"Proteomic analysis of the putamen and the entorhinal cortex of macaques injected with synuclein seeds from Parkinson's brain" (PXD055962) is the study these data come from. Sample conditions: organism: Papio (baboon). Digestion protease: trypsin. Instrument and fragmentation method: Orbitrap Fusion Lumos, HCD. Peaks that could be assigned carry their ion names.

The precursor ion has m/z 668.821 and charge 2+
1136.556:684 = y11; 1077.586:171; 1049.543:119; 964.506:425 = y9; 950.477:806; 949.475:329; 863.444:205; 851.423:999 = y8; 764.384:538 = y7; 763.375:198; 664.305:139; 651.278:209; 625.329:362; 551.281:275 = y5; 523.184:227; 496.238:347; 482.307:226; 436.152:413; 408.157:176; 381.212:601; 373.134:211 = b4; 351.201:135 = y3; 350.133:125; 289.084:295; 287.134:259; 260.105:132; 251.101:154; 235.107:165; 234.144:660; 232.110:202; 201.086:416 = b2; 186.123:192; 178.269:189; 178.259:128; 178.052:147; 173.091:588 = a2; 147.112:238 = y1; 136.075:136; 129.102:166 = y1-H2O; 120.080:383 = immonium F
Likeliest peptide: AEGDISNVAEGFK, 99%
Mods: none
Molecular formula: C57H89N15O22
Bonds covered: 7 of 12
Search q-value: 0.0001
Protein match: Ataxin-10 (ATXN10, A0A096NKR4)
Protein positions: 359-371
Observed mass: 1335.627 Da
Order not shown by the fragments: A1-E2, G3-D4, N7-V8, A9-E10, G11-F12